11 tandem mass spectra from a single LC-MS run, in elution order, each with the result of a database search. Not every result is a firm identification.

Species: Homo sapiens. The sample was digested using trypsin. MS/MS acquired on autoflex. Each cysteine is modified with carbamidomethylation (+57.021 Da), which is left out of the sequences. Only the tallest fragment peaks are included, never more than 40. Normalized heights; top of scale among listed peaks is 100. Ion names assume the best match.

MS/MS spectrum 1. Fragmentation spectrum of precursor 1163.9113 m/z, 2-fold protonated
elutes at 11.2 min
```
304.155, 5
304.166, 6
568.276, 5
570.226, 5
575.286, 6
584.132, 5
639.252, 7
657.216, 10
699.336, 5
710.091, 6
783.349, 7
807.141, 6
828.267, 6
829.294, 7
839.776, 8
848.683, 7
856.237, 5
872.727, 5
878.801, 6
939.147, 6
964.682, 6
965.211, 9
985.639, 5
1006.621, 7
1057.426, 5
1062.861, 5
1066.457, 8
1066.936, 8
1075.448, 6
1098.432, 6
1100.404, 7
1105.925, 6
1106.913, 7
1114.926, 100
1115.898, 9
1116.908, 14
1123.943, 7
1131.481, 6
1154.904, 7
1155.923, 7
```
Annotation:
y(2)	304.166
y(5)	657.216
b(11)	1131.481
y(19)-NH3 2+	1062.861
b(6)-H2O	568.276
b(8)-H2O	783.349
precursor-H3PO4 2+	1114.926
precursor-H2O 2+	1154.904
Shortlist:
#1 KGDVEGSQSQDEGEGS(+79.97)GES(+79.97)ER - 35%
#2 KGDVEGS(+79.97)QSQDEGEGSGES(+79.97)ER - 10%
#3 KGDVEGSQS(+79.97)QDEGEGSGES(+79.97)ER - 10%
#4 something unlisted - 45%
The doubt is over which residue is modified.
Neutral mass: 2325.808 Da

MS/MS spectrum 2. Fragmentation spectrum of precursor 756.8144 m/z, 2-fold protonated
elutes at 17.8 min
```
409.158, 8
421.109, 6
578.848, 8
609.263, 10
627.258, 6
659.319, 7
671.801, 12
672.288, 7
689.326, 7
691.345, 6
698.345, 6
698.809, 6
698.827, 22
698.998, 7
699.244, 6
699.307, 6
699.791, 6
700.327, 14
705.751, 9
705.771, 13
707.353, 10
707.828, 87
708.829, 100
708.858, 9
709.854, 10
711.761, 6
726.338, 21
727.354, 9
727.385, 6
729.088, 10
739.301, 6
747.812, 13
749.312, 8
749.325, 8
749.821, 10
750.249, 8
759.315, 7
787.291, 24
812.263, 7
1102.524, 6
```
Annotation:
y(7)	787.291
b(7)	726.338
y(7)-H3PO4	689.326
b(6)-H2O	609.263
a(7)	698.345
precursor-H3PO4 2+	707.828
precursor-H2O 2+	747.812
Shortlist:
#1 HDSLSSVPSSSS(+79.97)SR - 15%
#2 HDSLSSVPSSS(+79.97)SSR - 10%
#3 HDSLSSVPSS(+79.97)SSSR - 10%
#4 HDSLSSVPSSSSS(+79.97)R - 10%
#5 something unlisted - 55%
The doubt is over which residue is modified.
Neutral mass: 1511.614 Da

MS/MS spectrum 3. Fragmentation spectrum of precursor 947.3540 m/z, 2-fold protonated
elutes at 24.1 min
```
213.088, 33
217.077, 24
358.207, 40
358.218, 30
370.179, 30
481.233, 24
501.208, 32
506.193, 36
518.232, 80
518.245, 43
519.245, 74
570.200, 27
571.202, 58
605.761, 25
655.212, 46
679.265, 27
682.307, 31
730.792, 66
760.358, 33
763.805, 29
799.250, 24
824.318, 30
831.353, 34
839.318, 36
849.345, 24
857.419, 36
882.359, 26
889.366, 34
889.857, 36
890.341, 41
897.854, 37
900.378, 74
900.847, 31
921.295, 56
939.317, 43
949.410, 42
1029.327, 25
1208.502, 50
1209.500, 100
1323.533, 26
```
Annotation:
y(3)	358.207
y(4)	518.245
y(6)	760.358
y(7)	857.419
y(10)	1208.502
y(14) 2+	839.318
y(4)-NH3	501.208
b(9)-H3PO4	939.317
Shortlist:
#1 SETS(+79.97)SNPSS(+79.97)PEICPNK - 35%
#2 SETSS(+79.97)NPSS(+79.97)PEICPNK - 10%
#3 S(+79.97)ETSSNPSS(+79.97)PEICPNK - 10%
#4 SET(+79.97)SSNPSS(+79.97)PEICPNK - 10%
#5 something unlisted - 35%
The doubt is over which residue is modified.
Neutral mass: 1892.693 Da

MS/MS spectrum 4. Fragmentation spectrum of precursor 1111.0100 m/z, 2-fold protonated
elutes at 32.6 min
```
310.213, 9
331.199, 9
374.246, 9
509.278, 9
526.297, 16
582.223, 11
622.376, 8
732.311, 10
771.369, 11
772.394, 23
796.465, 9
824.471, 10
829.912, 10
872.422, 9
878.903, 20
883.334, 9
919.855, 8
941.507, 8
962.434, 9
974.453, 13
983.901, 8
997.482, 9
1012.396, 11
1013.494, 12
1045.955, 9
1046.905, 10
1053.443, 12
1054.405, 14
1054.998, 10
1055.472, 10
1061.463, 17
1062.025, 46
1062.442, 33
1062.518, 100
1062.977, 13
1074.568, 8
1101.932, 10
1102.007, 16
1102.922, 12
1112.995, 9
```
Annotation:
y(3)	374.246
y(7)	772.394
y(9)	1053.443
b(6)	526.297
b(9)	824.471
y(21)-NH3 2+	1045.955
b(6)-NH3	509.278
a(9)	796.465
precursor-H3PO4 2+	1062.025
precursor-H2O 2+	1102.007
precursor-H3PO4 2+ M+1	1062.518
Shortlist:
#1 LQGVGALGQAASDNS(+79.97)GPEDAKR - 60%
#2 something unlisted - 40%
Neutral mass: 2220.005 Da

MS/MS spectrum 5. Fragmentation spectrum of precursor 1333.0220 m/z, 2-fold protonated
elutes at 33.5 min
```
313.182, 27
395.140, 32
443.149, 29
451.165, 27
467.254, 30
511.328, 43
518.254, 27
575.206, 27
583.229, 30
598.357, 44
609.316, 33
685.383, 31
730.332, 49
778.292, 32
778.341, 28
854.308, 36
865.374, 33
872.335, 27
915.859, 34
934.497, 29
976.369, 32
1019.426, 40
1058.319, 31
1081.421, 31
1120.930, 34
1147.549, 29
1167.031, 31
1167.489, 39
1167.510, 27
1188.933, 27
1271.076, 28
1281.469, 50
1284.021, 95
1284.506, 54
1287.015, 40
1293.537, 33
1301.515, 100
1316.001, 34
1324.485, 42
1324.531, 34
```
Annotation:
y(5)	511.328
y(6)	598.357
y(7)	685.383
b(7)	778.292
precursor-H3PO4 2+	1284.021
precursor-NH3 2+	1324.485
Shortlist:
#1 LDSSEMDHS(+79.97)ENEDYTM(+15.99)SSPLPGK - 30%
#2 LDSSEMDHSENEDY(+79.97)TM(+15.99)SSPLPGK - 10%
#3 LDSSEMDHSENEDYT(+79.97)M(+15.99)SSPLPGK - 5%
#4 something unlisted - 55%
The doubt is over which residue is modified.
Neutral mass: 2664.029 Da

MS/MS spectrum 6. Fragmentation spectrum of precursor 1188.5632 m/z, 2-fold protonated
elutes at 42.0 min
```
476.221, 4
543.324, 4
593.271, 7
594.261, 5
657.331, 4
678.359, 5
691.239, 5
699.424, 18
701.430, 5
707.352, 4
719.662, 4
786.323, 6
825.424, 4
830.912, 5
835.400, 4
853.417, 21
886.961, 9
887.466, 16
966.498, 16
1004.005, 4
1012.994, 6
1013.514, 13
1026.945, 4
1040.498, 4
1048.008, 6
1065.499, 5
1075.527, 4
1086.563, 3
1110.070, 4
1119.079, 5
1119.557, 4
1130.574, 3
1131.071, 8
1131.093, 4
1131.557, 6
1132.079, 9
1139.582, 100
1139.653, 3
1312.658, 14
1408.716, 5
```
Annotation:
y(6)	699.424
y(10)	1086.563
y(12)	1312.658
y(16) 2+	886.961
y(18) 2+	1012.994
b(6)	691.239
y(13)-NH3	1408.716
y(18)-H2O 2+	1004.005
b(6)-H3PO4	593.271
b(7)-H2O	786.323
b(8)-H3PO4	853.417
b(9)-H3PO4	966.498
precursor-H3PO4 2+	1139.582
y(16) 2+ M+1	887.466
Shortlist:
#1 ALS(+79.97)HDSIFIPESGQDATRPVR - 85%
#2 ALSHDS(+79.97)IFIPESGQDATRPVR - 5%
The doubt is over which residue is modified.
Modifications: phosphorylation on S3
Monoisotopic mass: 2375.1271 Da
Precursor error: -6.4 ppm
Neutral mass: 2375.112 Da
Residues the ladder does not order: A1-S3, H4-D5, I7-I9, P10-E11, S12-D15, A16-R21

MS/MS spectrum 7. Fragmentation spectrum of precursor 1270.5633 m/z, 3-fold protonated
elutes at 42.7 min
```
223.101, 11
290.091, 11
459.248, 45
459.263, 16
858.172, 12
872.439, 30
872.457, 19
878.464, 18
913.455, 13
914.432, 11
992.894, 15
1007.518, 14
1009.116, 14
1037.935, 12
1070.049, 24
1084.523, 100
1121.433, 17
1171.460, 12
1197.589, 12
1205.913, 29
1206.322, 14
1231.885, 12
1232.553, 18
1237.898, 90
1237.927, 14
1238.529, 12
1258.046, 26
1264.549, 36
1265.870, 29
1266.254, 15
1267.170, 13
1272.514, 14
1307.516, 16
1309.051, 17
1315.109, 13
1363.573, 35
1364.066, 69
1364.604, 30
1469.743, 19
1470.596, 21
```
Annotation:
y(5)	459.263
y(9)	872.439
y(11)	1084.523
y(12)	1197.589
y(15)	1469.743
y(19) 2+	913.455
b(16) 2+	992.894
b(19) 2+	1121.433
b(24) 2+	1363.573
b(23)-H3PO4 2+	1258.046
precursor-H3PO4 3+	1237.898
precursor-H2O 3+	1264.549
b(24) 2+ M+1	1364.066
Shortlist:
#1 KYTLENKEEGS(+79.97)LS(+79.97)DTEADAVSGQLPDPTTNPSAGK - 10%
#2 KY(+79.97)TLENKEEGSLS(+79.97)DTEADAVSGQLPDPTTNPSAGK - 10%
#3 KY(+79.97)TLENKEEGS(+79.97)LSDTEADAVSGQLPDPTTNPSAGK - 5%
#4 KYT(+79.97)LENKEEGSLS(+79.97)DTEADAVSGQLPDPTTNPSAGK - 5%
#5 something unlisted - 70%
The doubt is over which residue is modified.
Neutral mass: 3808.668 Da

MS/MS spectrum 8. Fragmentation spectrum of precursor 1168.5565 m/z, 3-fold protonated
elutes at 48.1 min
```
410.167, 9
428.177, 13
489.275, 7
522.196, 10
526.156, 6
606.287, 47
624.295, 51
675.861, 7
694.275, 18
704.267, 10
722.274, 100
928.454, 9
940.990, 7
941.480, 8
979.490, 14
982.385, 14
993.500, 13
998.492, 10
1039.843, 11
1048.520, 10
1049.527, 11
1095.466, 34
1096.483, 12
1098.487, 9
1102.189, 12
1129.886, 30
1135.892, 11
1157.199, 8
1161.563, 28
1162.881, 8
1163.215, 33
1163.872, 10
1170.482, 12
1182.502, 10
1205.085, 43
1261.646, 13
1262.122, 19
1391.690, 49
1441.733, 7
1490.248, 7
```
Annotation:
y(4)	489.275
y(12) 2+	675.861
y(18) 2+	940.990
y(20) 2+	1048.520
y(22) 2+	1161.563
y(23) 2+	1205.085
y(26) 2+	1391.690
b(5)	526.156
b(7)	722.274
b(9)	982.385
b(10)	1095.466
b(11)	1182.502
b(5)-H3PO4	428.177
b(7)-H3PO4	624.295
b(7)-H2O	704.267
a(7)	694.275
precursor-H3PO4 3+	1135.892
precursor-NH3 3+	1162.881
precursor-NH3 3+ M+1	1163.215
Shortlist:
#1 AEASS(+79.97)PVPYLSPETNPASSTSAVNHNVNLTNVR - 70%
#2 AEAS(+79.97)SPVPYLSPETNPASSTSAVNHNVNLTNVR - 20%
The doubt is over which residue is modified.
Neutral mass: 3502.648 Da

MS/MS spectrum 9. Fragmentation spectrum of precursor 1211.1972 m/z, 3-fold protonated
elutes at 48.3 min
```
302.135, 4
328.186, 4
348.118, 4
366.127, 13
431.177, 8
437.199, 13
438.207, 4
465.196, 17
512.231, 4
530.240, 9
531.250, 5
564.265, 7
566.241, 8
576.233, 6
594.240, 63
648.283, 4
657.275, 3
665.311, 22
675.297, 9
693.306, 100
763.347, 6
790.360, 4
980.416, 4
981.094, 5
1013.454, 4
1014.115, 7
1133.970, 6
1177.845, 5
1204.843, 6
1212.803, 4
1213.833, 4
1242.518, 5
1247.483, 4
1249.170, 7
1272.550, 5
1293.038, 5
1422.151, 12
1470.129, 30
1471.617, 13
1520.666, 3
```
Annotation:
y(22) 2+	1242.518
y(23) 2+	1293.038
y(27) 2+	1470.129
b(3)	366.127
b(4)	465.196
b(5)	594.240
b(6)	693.306
b(7)	790.360
b(3)-H2O	348.118
b(5)-H2O	576.233
b(6)-H2O	675.297
a(4)	437.199
a(5)	566.241
a(6)	665.311
internal SDV	302.135
internal VEV	328.186
internal SDVE	431.177
Shortlist:
#1 YSDVEVPASVTGYSFASDGDSGTCS(+79.97)PLRHSFQK - 20%
#2 YSDVEVPASVTGY(+79.97)SFASDGDSGTCSPLRHSFQK - 15%
#3 YSDVEVPASVTGYSFASDGDSGTCSPLRHS(+79.97)FQK - 10%
#4 something unlisted - 55%
The doubt is over which residue is modified.
Neutral mass: 3630.570 Da

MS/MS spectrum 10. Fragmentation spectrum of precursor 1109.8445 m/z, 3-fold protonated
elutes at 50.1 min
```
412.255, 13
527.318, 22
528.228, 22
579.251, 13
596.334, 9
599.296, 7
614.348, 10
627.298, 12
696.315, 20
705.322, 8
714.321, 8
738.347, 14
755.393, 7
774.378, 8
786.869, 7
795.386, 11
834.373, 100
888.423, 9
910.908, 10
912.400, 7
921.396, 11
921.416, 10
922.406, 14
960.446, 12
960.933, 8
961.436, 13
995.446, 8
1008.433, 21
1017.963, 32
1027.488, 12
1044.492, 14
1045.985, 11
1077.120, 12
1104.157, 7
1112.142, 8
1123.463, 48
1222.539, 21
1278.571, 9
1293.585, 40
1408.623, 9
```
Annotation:
y(4)	412.255
y(5)	579.251
y(8)	834.373
y(10)	1008.433
y(11)	1123.463
y(12)	1222.539
y(14)	1408.623
y(20) 2+	1017.963
b(5)	527.318
b(6)	614.348
b(7)	774.378
b(8)	888.423
b(11)	1293.585
y(19)-NH3 2+	960.933
b(6)-H2O	596.334
precursor-NH3 3+	1104.157
internal PSLDD	528.228
internal PSLDDV	627.298
y(19)-NH3 2+ M+1	961.436
Shortlist:
#1 LAQTLSCNYNQPSLDDVSVVDSSPASS(+79.97)PPAK - 85%
#2 something unlisted - 15%
Modifications: phosphorylation on S27
Monoisotopic mass: 3326.5014 Da
Precursor error: +3.1 ppm
Neutral mass: 3326.512 Da
Residues the ladder does not order: L1-L5, Y9-Q11, P12-V17, S18-V19, P24-S26, P28-K31

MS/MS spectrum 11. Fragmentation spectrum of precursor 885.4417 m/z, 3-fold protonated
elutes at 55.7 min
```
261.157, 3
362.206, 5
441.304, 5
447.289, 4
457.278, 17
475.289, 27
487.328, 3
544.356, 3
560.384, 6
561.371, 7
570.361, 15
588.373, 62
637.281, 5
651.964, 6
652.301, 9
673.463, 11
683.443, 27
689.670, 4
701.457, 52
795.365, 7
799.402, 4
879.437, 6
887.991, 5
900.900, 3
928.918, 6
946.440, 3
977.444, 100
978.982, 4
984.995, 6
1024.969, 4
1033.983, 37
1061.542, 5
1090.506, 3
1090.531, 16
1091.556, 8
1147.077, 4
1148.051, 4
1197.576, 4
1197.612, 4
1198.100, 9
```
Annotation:
y(7)	795.365
y(18) 2+	928.918
y(19) 2+	977.444
y(20) 2+	1033.983
y(21) 2+	1090.531
y(22) 2+	1147.077
b(2)	261.157
b(3)	362.206
b(4)	475.289
b(5)	588.373
b(6)	701.457
y(20)-H3PO4 2+	984.995
y(20)-H2O 2+	1024.969
b(4)-H2O	457.278
b(5)-H2O	570.361
b(6)-H2O	683.443
a(6)	673.463
precursor-H2O 3+	879.437
internal ITLL	441.304
Shortlist:
#1 FITLLLPGGAQTAVRPGS(+79.97)PSTSTM(+15.99)R - 85%
#2 something unlisted - 15%
Modifications: phosphorylation on S18 and oxidation on M24
Monoisotopic mass: 2653.3299 Da
Precursor error: -10.0 ppm
Neutral mass: 2653.303 Da
Residues the ladder does not order: F1-I2, G8-S18, P19-R25